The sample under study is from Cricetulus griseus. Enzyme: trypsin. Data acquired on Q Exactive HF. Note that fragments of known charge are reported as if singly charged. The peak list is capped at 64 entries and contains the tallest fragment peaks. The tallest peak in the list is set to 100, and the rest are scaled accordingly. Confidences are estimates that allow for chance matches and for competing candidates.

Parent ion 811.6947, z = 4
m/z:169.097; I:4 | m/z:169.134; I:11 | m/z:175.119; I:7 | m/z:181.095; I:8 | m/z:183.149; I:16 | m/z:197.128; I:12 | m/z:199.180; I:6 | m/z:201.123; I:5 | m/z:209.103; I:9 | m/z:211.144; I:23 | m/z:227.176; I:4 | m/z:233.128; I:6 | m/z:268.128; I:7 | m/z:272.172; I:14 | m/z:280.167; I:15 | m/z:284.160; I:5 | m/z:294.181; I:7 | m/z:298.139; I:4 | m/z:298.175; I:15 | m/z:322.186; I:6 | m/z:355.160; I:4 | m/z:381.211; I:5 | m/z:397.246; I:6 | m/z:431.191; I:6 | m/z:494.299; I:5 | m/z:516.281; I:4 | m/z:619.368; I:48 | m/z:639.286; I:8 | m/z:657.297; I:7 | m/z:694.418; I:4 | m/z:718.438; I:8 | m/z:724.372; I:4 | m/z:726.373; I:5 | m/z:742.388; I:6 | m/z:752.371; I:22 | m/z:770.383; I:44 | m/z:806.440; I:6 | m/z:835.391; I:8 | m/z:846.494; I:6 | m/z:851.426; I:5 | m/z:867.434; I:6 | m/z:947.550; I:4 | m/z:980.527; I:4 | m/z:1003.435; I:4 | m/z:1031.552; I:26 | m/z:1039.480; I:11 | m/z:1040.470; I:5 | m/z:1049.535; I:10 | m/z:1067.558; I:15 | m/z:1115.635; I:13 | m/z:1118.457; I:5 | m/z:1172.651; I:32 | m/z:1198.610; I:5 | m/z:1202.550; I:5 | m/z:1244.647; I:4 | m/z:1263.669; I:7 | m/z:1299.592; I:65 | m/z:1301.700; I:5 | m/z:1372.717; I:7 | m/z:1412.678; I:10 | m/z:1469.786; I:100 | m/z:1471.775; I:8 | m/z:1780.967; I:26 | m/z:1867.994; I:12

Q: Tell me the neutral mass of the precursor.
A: 3242.750 Da, obtained as 4 × (m/z − 1.00728).

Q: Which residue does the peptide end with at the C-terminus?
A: Arginine [R].

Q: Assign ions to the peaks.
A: [(1469.79, "y14"), (619.37, "y5"), (770.38, "b7"), (1172.65, "y11"), (1780.97, "y17"), (211.14, "IP internal"), (752.37, "b7-H2O"), (183.15, "IP-CO internal"), (298.18, "PLS internal"), (280.17, "PLS-H2O internal"), (1067.56, "b10"), (272.17, "y2"), (1115.64, "y10"), (197.13, "PV internal"), (1867.99, "y18"), (169.13, "PV-CO internal"), (1049.54, "b10-H2O"), (209.10, "b2"), (639.29, "b6-H2O"), (718.44, "y6"), (1372.72, "y13"), (1263.67, "b12"), (175.12, "y1"), (657.30, "b6"), (742.39, "a7"), (846.49, "y7"), (867.43, "b8"), (397.25, "LSPV internal"), (1301.70, "y12"), (201.12, "LS internal"), (494.30, "PLSPV internal"), (284.16, "SPV internal"), (947.55, "y8"), (298.14, "PAE internal"), (169.10, "AP internal"), (980.53, "b9"), (355.16, "PAEG internal")]

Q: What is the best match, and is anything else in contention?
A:
- HAPSYTIPLSPVLSPTLPAEGPATQVPHLPR, 0.99

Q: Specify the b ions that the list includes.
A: b2, b6, b7, b8, b9, b10 and b12.